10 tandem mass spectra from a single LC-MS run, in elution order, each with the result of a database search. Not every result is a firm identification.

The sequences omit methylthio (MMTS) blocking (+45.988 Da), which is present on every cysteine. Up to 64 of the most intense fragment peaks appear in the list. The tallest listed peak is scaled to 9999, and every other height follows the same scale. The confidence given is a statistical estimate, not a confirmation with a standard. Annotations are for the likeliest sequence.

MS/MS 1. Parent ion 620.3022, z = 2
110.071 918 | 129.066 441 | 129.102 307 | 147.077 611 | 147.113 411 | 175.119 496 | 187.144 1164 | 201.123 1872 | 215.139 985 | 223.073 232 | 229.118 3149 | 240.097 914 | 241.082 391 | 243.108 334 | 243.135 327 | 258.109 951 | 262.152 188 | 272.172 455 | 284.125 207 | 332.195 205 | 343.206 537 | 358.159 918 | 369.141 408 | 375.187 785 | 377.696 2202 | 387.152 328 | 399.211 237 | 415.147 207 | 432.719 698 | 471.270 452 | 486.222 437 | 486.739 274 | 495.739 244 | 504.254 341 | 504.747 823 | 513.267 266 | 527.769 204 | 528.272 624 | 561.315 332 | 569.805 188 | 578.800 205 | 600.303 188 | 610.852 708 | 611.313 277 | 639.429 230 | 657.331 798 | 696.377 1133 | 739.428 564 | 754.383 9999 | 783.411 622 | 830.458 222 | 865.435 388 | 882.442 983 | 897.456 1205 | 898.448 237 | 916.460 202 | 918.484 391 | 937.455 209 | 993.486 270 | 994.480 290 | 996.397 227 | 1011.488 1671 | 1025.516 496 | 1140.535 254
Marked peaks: 754.383 y7, 229.118 b2, 377.696 y7^2+, 201.123 a2, 1011.488 y9, 882.442 y8, 258.109 int. EQ, 358.159 b3, 240.097 int. EQ-18, 657.331 y6, 432.719 y8-18^2+, 343.206 y3, 175.119 y1, 272.172 y2, 471.270 y4, 486.222 b4, 369.141 int. EEQ-18, 387.152 int. EEQ, 993.486 y9-18, 1140.535 y10, 284.125 int. PGE, 600.303 y5
Top candidate: VEEQPGEQAPR
P(correct): 99%
Mass error: +0.6 ppm
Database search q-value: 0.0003
Order not shown by the fragments: none

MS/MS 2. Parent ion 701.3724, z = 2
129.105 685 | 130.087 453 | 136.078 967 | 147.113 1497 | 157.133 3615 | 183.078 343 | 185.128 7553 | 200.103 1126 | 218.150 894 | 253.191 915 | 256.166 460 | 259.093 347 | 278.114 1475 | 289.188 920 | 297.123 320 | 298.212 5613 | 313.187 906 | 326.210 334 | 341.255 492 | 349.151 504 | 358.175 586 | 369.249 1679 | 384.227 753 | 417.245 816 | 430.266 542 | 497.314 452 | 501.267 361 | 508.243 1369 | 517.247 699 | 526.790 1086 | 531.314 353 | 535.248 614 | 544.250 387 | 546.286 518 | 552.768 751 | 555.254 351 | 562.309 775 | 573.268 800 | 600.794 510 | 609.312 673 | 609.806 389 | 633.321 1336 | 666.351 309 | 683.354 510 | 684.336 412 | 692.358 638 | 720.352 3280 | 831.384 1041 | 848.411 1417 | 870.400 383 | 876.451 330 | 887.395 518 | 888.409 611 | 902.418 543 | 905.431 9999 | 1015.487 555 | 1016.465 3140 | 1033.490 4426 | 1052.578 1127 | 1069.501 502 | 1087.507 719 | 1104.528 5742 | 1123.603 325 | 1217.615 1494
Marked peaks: 905.431 y9, 185.128 b2, 1104.528 y11, 298.212 b3, 1033.490 y10, 157.133 a2, 720.352 y7, 1016.465 y10-17, 369.249 b4, 147.113 y1, 1217.615 y12, 848.411 y8, 508.243 y10-18^2+, 633.321 y6, 200.103 int. AQ, 831.384 y8-17, 289.188 y3, 313.187 int. LAQ, 218.150 y2, 417.245 y4, 552.768 y11^2+, 1087.507 y11-17, 517.247 y10^2+, 609.312 y12^2+, 692.358 precursor-18^2+, 888.409 y9-17, 1015.487 y10-18, 546.286 y5, 600.794 y12-17^2+, 341.255 a4, 130.087 y1-17, 544.250 y11-17^2+
Top candidate: ALLAQGQSSEQAAK
P(correct): 99%
Mass error: +3.1 ppm
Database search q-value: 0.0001
Order not shown by the fragments: A1-L2

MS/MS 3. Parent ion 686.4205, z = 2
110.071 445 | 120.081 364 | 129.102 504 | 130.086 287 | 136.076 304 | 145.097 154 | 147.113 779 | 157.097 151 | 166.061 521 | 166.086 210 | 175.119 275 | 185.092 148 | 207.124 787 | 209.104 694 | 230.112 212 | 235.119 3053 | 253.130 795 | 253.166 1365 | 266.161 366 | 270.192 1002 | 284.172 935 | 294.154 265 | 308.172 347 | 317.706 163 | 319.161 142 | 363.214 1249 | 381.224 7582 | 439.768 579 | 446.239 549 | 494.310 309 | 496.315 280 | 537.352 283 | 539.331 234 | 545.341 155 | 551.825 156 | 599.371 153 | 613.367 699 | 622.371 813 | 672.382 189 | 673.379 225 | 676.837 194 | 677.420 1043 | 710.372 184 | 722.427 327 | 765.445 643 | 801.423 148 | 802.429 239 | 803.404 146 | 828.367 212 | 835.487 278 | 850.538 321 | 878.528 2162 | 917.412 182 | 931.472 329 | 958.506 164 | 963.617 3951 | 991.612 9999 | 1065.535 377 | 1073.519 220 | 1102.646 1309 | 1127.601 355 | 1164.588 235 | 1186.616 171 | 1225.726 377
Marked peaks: 991.612 b9, 381.224 y3, 963.617 a9, 235.119 int. PH, 878.528 b8, 253.166 b2-17, 1102.646 y10, 363.214 y3-18, 677.420 precursor-18^2+, 270.192 b2, 284.172 y2, 207.124 int. PH-28, 147.113 y1, 613.367 b11^2+, 765.445 b7, 439.768 b8^2+, 129.102 y1-18, 110.071 imm. H, 1225.726 b11, 266.161 y2-18, 850.538 a8, 494.310 y4, 130.086 y1-17, 537.352 b5, 496.315 b9^2+, 835.487 y7, 317.706 b6^2+, 551.825 y10^2+
Top candidate: IRPVAPMLIPHK
P(correct): 99%
Mass error: +3.2 ppm
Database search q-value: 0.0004
Order not shown by the fragments: I1-R2, P3-A5

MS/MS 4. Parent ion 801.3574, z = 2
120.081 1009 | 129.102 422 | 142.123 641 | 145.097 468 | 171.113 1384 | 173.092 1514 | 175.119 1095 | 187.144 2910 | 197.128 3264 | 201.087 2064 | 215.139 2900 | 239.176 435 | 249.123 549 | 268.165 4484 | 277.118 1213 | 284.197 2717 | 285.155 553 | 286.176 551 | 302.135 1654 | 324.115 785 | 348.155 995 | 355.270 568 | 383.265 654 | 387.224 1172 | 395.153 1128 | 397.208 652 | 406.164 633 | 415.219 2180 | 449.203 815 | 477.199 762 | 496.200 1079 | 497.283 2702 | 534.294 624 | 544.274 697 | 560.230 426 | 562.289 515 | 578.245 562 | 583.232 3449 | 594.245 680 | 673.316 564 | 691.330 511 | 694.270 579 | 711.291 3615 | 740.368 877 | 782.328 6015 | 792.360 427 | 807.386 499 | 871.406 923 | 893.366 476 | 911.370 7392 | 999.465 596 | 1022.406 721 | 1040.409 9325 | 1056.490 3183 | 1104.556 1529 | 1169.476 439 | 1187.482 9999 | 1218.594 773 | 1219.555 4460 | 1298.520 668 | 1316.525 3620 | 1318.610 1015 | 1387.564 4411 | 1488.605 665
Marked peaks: 1187.482 y10, 1040.409 y9, 911.370 y8, 782.328 y7, 268.165 b3-18, 1387.564 y12, 1316.525 y11, 711.291 y6, 583.232 y5, 197.128 b2-18, 187.144 a2, 215.139 b2, 415.219 b4, 201.087 int. AE, 302.135 int. TAE, 173.092 int. TA, 277.118 int. EF, 387.224 a4, 395.153 y3, 175.119 y1, 496.200 y4, 120.081 imm. F, 348.155 int. AEF, 449.203 int. TAEF, 324.115 y2, 477.199 int. AEFE, 1022.406 y9-18, 544.274 b5-18, 594.245 y10^2+, 1298.520 y11-18, 1488.605 y13, 397.208 b4-18, 406.164 int. EFE, 534.294 a5, 694.270 y6-17, 673.316 b6-18, 286.176 b3, 249.123 int. EF-28, 562.289 b5, 691.330 b6, 893.366 y8-18, 145.097 int. TA-28, 1169.476 y10-18
Top candidate: LTAEFEEAQSTACR
P(correct): 99%
Mass error: +8.8 ppm
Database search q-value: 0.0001
Order not shown by the fragments: none
Likely also present: VALVYGQMNEPPGAR, charge 2, m/z 801.41; its peaks: 171.113 b2, 284.197 b3, 383.265 b4, 497.283 y5, 740.368 y7, 871.406 y8, 999.465 y9, 1056.490 y10, 1219.555 y11

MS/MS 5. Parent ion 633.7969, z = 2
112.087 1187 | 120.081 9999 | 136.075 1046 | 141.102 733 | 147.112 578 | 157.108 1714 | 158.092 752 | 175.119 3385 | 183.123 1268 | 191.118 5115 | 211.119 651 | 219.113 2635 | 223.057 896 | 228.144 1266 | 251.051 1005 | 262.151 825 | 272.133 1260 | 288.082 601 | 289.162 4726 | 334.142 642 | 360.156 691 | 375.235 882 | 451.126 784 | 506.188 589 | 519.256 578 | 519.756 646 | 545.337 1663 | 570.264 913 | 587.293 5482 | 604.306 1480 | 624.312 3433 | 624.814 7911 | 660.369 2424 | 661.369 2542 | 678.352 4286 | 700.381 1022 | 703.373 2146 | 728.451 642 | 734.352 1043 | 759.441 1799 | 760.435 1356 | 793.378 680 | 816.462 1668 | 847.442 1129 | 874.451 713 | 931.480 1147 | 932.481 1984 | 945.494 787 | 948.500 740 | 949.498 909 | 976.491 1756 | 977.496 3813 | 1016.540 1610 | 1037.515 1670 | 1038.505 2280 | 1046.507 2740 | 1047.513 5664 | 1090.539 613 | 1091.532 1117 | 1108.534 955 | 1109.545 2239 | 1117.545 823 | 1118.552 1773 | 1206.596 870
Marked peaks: 175.119 y1, 703.373 y6, 157.108 y1-18, 816.462 y7, 1016.540 y9, 604.306 y5, 112.087 imm. R-17, 251.051 b2, 223.057 a2, 945.494 y8, 451.126 b4, 158.092 y1-17
Top candidate: TCAELVQEATR
P(correct): 90%
Mass error: +3.8 ppm
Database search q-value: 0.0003
Order not shown by the fragments: T1-C2, Q7-T10
Likely also present: FADGDVDAVLSR, charge 2, m/z 632.81; its peaks: 219.113 b2, 262.151 y2, 334.142 b3, 375.235 y3, 506.188 b5, 545.337 y5, 660.369 y6, 931.480 y9, 1046.507 y10, 1117.545 y11

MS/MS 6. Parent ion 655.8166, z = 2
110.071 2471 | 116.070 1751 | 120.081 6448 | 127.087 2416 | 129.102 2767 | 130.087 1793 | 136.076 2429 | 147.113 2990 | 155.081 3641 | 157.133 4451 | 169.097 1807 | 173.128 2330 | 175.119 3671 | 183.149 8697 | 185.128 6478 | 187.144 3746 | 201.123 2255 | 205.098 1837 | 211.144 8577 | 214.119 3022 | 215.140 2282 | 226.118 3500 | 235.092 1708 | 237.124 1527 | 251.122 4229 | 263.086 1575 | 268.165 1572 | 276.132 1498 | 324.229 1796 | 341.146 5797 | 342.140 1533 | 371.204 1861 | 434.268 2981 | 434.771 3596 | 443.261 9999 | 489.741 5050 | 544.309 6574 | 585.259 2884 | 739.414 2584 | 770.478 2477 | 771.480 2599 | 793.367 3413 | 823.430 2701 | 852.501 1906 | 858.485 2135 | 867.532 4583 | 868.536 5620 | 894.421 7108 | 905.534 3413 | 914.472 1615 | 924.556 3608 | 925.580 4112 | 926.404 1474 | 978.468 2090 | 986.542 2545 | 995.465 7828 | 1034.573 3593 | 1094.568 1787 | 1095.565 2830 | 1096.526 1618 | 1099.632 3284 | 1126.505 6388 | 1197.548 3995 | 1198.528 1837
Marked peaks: 995.465 y8, 894.421 y7, 185.128 b2, 1126.505 y9, 157.133 a2, 1197.548 y10, 175.119 y1, 793.367 y6
Top candidate: IAMTTCEQIVR
P(correct): 99%
Mass error: -0.5 ppm
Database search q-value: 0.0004
Order not shown by the fragments: C6-V10
Likely also present: VNAGDQPGADLGPLITPQAK, charge 3, m/z 654.68; its peaks: 147.113 y1, 214.119 b2, 443.261 y4, 544.309 y5, 585.259 b6, 770.478 y7, 867.532 y8, 924.556 y9

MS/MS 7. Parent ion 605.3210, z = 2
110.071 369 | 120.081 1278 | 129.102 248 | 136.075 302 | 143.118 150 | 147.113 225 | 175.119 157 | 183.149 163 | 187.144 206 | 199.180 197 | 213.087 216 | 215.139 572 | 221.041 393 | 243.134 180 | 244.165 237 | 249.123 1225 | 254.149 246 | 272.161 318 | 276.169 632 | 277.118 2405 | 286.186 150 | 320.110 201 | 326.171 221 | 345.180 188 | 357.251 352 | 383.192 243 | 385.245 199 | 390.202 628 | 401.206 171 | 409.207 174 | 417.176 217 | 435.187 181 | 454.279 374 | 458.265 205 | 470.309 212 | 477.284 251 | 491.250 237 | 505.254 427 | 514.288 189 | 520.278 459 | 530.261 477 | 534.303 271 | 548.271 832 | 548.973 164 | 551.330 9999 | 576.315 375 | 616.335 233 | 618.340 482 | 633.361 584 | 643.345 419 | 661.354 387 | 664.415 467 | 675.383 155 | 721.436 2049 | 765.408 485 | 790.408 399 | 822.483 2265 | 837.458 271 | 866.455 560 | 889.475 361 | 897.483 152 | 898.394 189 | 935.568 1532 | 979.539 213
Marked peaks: 120.081 imm. F, 866.455 y7, 765.408 y6, 618.340 y5, 505.254 y4, 326.171 b3-18, 213.087 b2-18, 979.539 y8, 175.119 y1
Top candidate: ETLTFIAQMR
P(correct): 90%
Mass error: +4.2 ppm
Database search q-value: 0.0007
Order not shown by the fragments: E1-T2, A7-M9
Likely also present: CAVVDVPFGGAK, charge 2, m/z 604.80; its peaks: 147.113 y1, 221.041 b2, 320.110 b3, 576.315 y6, 675.383 y7, 790.408 y8, 889.475 y9

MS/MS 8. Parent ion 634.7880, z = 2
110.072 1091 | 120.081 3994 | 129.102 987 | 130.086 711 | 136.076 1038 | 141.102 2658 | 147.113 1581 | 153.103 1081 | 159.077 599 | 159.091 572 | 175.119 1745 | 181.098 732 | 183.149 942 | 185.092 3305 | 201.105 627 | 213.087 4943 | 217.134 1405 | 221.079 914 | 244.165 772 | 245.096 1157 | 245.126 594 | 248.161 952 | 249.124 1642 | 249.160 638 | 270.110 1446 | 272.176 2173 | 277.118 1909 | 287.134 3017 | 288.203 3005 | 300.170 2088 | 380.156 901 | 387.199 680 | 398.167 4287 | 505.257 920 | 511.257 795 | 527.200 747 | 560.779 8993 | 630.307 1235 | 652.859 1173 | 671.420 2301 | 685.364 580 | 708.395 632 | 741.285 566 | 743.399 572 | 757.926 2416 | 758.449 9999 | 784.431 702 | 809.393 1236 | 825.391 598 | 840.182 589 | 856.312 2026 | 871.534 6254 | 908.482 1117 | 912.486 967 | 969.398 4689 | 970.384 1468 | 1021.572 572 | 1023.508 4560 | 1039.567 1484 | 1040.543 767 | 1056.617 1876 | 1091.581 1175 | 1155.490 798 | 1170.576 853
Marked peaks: 969.398 y9, 272.176 a2, 300.170 b2, 856.312 y8, 147.113 y1, 129.102 y1-18, 1155.490 y10, 527.200 y5, 130.086 y1-17, 159.091 imm. W, 741.285 y7
Top candidate: IWLDDVSCSGK
P(correct): 90%
Mass error: +3.0 ppm
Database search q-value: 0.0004
Order not shown by the fragments: D5-V6, S7-G10
Likely also present: EFLPIVGHVQVAQVPDR, charge 3, m/z 635.35; its peaks: 175.119 y1, 277.118 b2, 387.199 y3, 685.364 y6, 784.431 y7, 912.486 y8

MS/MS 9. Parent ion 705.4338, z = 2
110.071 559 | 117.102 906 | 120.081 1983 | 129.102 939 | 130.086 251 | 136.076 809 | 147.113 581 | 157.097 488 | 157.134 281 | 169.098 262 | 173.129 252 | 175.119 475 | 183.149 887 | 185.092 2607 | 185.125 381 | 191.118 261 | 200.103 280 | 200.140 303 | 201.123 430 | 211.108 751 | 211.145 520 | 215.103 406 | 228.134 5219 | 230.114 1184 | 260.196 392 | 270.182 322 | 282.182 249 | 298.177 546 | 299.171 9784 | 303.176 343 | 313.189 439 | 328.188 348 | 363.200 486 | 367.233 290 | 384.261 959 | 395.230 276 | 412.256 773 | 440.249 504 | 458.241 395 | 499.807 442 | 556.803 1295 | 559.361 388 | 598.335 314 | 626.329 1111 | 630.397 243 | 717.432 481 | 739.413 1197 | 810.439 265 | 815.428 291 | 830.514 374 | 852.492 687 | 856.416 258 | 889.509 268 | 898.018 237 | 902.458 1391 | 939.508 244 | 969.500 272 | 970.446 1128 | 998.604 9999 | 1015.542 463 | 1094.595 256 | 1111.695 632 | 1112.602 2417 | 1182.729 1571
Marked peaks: 998.604 y9, 299.171 b3, 228.134 b2, 1182.729 y11, 626.329 int. PAISAW, 384.261 a4, 129.102 y1-18, 183.149 int. IP-28, 412.256 b4, 211.108 b2-17, 1111.695 y10, 147.113 y1, 211.145 int. IP, 440.249 int. PAISA, 717.432 y6, 499.807 y9^2+, 313.189 int. QAI, 201.123 int. IS, 458.241 int. ISAW, 260.196 y2, 559.361 y4, 830.514 y7, 200.140 a2, 200.103 int. QA, 395.230 b4-17, 169.098 int. PA, 173.129 int. IS-28, 130.086 y1-17, 282.182 int. AIP, 630.397 y5
Top candidate: VQAIPAISAWILK
P(correct): 99%
Mass error: +6.3 ppm
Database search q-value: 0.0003
Order not shown by the fragments: V1-Q2, P5-A6, W10-I11

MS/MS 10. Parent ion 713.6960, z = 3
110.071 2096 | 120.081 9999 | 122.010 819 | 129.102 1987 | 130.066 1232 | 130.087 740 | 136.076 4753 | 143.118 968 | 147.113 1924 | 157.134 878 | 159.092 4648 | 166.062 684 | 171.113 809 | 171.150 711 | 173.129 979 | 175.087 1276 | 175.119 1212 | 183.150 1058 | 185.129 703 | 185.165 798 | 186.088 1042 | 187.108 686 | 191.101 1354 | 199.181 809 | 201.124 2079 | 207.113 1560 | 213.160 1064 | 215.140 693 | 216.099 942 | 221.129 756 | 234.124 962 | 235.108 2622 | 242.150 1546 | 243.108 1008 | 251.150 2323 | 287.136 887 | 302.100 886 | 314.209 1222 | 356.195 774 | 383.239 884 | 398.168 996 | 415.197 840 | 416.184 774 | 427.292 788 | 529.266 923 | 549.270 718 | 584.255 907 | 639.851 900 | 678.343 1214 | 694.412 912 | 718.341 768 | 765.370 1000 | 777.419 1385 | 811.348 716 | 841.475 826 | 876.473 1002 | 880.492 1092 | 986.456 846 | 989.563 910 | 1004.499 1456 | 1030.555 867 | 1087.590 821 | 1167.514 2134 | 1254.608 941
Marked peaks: 136.076 imm. Y, 235.108 b2, 1167.514 b13, 207.113 a2, 191.101 y2, 314.209 int. ISL, 243.108 int. GGQ, 216.099 int. GSA, 529.266 y5-17, 287.136 y3-18, 415.197 y4-18, 841.475 y8-18, 427.292 int. ISLI, 416.184 y4-17, 356.195 int. IQN, 549.270 b6, 811.348 b8
Top candidate: YAVGSACIGGGQGISLIIQNTA
P(correct): 60%
Other possibilities: anything else [40%]

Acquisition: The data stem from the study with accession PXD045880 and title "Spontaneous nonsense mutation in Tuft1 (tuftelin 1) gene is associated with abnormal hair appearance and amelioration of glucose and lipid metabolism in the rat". Taxon: Rattus norvegicus. The study asks how a spontaneous nonsense mutation in the Tuft1 gene, found in the BXH6 recombinant inbred rat strain, affects glucose and lipid metabolism. Liver proteomes of four wild-type and four Tuft1 mutant BXH6 rats were compared by label-free DDA proteomics. Conditions of this sample: strain: BXH6 recombinant inbred; material: liver; genotype: Tuft1 nonsense mutant. The digesting enzyme was trypsin. The instrument was Orbitrap Exploris 480, and the fragmentation method was HCD.